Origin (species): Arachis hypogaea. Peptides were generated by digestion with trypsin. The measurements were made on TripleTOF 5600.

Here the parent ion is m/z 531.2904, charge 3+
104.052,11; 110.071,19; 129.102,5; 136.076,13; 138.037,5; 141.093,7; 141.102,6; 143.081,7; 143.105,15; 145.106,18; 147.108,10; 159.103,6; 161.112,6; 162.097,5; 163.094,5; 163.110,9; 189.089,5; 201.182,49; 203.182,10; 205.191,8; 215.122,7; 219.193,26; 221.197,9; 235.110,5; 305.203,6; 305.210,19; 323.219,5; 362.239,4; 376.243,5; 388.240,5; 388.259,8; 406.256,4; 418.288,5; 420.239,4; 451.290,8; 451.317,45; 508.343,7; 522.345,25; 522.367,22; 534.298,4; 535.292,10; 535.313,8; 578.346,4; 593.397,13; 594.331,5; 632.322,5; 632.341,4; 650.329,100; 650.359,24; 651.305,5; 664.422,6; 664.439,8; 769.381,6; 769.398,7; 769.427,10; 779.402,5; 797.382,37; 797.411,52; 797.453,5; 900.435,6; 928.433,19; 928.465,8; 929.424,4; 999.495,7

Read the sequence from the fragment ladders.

The 3+ precursor ion, m/z 531.2904, has neutral mass 1590.849 Da.

Reading the y ions from the C-terminus, with water plus a proton (19.018) as the start:
y1 451.317: +432.299 = K(+304.21)
y2 522.345: +71.028 = A
y3 593.397: +71.052 = A
y4 664.422: +71.025 = A
From the last y ion up to MH+: 927.43 = a gap that this step does not resolve

Start at 1.007 (a proton) and follow the b series from the N-terminus:
b1 406.256: +405.249 = T with the terminal +304.21
b2 535.292: +129.036 = E
b3 650.329: +115.037 = D
b4 797.411: +147.082 = F
b5 928.433: +131.022 = M

Match: (itraq8)-TEDFMAAAK(itraq8), calculated mass 1590.854 Da.

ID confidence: 0.99
Fragment assignments:
104.052 imm. M
305.210 whole tag
406.256 b1
451.317 y1
522.345 y2
535.292 b2
593.397 y3
632.322 b3-H2O
650.329 b3
664.422 y4
769.398 a4
779.402 b4-H2O
797.411 b4
900.435 a5
928.433 b5
999.495 b6